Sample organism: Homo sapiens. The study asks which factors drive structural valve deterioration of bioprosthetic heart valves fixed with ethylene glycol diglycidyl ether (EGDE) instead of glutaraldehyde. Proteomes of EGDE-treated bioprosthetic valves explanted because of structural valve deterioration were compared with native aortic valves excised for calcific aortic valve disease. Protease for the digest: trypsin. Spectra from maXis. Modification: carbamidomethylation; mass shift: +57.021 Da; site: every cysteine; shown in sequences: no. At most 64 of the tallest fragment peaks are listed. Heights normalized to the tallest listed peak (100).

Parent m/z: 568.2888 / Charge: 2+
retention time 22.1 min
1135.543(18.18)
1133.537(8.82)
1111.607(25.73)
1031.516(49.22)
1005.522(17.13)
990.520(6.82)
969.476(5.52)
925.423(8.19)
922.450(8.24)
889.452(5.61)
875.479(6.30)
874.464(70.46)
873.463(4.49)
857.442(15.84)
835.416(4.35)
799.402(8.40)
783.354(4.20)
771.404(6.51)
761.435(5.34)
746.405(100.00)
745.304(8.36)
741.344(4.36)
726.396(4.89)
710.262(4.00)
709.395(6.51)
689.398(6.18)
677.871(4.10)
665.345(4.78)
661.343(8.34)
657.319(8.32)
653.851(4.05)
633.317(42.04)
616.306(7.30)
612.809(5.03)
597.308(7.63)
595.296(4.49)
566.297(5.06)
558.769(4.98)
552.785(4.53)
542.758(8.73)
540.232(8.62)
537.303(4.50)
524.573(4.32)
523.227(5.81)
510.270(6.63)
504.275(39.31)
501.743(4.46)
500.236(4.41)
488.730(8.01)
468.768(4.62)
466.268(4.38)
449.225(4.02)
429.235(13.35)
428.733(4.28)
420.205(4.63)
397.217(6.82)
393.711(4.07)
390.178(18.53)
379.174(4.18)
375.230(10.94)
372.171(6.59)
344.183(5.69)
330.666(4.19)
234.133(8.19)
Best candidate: NFQLEEISR, 0.99
Mods: none
Monoisotopic mass: 1134.5669 Da
Precursor mass error: -3.4 ppm
Protein's organism: Homo sapiens
Residues the ladder does not order: N1-F2, I7-R9
Assignments:
1135.543(18.18) (none)
1133.537(8.82) (none)
1111.607(25.73) (none)
1031.516(49.22) (none)
1005.522(17.13) (none)
990.520(6.82) (none)
969.476(5.52) (none)
925.423(8.19) (none)
922.450(8.24) (none)
889.452(5.61) (none)
875.479(6.30) (none)
874.464(70.46) (y7)
873.463(4.49) (none)
857.442(15.84) (y7-NH3)
835.416(4.35) (none)
799.402(8.40) (none)
783.354(4.20) (none)
771.404(6.51) (none)
761.435(5.34) (none)
746.405(100.00) (y6)
745.304(8.36) (none)
741.344(4.36) (none)
726.396(4.89) (none)
710.262(4.00) (none)
709.395(6.51) (none)
689.398(6.18) (none)
677.871(4.10) (none)
665.345(4.78) (none)
661.343(8.34) (none)
657.319(8.32) (none)
653.851(4.05) (none)
633.317(42.04) (y5)
616.306(7.30) (none)
612.809(5.03) (none)
597.308(7.63) (none)
595.296(4.49) (none)
566.297(5.06) (none)
558.769(4.98) (none)
552.785(4.53) (none)
542.758(8.73) (none)
540.232(8.62) (none)
537.303(4.50) (none)
524.573(4.32) (none)
523.227(5.81) (none)
510.270(6.63) (none)
504.275(39.31) (y4)
501.743(4.46) (none)
500.236(4.41) (int(QLEE))
488.730(8.01) (none)
468.768(4.62) (none)
466.268(4.38) (none)
449.225(4.02) (none)
429.235(13.35) (none)
428.733(4.28) (y7-H2O^2)
420.205(4.63) (none)
397.217(6.82) (none)
393.711(4.07) (none)
390.178(18.53) (b3)
379.174(4.18) (none)
375.230(10.94) (y3)
372.171(6.59) (b3-H2O)
344.183(5.69) (none)
330.666(4.19) (none)
234.133(8.19) (none)